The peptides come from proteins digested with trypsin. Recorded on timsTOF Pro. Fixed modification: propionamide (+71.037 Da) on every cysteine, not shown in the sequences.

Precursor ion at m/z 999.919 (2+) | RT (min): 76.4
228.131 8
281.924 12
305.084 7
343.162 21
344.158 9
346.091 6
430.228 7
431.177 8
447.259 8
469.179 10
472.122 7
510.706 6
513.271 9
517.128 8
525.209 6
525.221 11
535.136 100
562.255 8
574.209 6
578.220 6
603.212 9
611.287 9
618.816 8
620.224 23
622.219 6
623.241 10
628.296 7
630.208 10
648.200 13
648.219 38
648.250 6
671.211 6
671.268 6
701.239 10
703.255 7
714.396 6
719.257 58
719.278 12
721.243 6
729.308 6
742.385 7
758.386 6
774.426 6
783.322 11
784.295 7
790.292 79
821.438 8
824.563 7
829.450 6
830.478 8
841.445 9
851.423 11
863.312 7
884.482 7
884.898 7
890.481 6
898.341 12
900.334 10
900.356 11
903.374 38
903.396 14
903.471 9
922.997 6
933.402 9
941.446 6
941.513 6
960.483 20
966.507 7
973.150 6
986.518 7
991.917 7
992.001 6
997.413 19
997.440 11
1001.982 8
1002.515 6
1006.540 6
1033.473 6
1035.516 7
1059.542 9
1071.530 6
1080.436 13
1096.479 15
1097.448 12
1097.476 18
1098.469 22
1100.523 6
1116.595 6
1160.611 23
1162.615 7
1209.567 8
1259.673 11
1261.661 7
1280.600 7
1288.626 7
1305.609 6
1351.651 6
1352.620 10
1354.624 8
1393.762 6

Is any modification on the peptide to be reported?
Yes, list acetylation on the N-terminus, oxidation on M1 and oxidation on M16.

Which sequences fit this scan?
- [Acetyl]-M[Oxidation]DDDIAALVVDNGSGM[Oxidation]CK (prob. 0.90)

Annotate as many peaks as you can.
- 525.221: y4
- 783.322: y7
- 898.341: y8
- 997.413: y9
- 1096.479: y10
- 1209.567: y11
- 1280.600: y12
- 1351.651: y13
- 305.084: b2
- 535.136: b4
- 648.219: b5
- 719.257: b6
- 790.292: b7
- 903.374: b8
- 517.128: b4-18
- 630.208: b5-18
- 701.239: b6-18
- 620.224: a5
- 346.091: int DDD
- 1097.476: y10 iso1
Probable second peptide in the scan: DVQIGDIVTVGECRPLSK, charge 2, m/z 1000.52; its peaks: b3 343.162, b5 513.271, b6 628.296, y7 903.471, y10 1160.611